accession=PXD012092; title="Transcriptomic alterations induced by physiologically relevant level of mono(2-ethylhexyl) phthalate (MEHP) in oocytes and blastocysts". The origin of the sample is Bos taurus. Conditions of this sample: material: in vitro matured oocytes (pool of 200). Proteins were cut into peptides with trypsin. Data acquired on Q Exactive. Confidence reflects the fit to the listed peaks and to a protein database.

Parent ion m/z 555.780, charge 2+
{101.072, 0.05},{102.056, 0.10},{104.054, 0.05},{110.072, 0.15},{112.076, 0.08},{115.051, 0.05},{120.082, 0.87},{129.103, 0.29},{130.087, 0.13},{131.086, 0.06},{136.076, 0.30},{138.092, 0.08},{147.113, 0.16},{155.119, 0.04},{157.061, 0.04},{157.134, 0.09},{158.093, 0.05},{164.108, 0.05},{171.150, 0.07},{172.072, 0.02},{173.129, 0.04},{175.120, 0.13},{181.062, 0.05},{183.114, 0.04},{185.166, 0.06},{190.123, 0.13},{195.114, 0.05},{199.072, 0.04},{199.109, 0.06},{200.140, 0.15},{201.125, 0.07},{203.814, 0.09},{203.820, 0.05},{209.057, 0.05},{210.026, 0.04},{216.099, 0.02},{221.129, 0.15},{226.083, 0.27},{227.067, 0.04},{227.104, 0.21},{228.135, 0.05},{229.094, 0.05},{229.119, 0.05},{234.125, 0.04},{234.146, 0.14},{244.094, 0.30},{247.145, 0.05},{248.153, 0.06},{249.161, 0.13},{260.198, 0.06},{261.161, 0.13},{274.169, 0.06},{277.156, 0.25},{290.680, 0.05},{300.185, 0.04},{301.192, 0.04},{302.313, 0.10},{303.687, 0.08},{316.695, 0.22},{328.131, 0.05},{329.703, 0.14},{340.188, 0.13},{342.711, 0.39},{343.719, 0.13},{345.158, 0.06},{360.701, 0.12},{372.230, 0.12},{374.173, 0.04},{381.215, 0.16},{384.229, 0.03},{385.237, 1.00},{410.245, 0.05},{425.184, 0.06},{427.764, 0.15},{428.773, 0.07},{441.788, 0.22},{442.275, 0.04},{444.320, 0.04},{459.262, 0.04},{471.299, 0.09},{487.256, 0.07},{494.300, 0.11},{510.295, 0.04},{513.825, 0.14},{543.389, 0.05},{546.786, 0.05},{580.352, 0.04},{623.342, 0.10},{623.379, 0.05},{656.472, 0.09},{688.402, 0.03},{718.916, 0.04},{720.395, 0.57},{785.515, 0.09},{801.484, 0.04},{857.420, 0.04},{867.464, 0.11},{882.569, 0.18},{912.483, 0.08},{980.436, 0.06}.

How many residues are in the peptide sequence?
Residues: 9.

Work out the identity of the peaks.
[(102.06, "a1+"), (120.08, "Imm-F"), (129.10, "y1-H2O+"), (130.09, "y1-NH3+"), (147.11, "y1+"), (216.10, "a2+"), (226.08, "b2-H2O+"), (227.07, "b2-NH3+"), (234.15, "y2+"), (244.09, "b2+"), (340.19, "internal-PEI"), (360.70, "y6++"), (374.17, "internal-FPE"), (381.22, "y3+"), (487.26, "internal-FPEI"), (494.30, "y4+"), (623.34, "y5+"), (720.40, "y6+"), (867.46, "y7+")]

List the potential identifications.
ENFPEIFSK, 0.99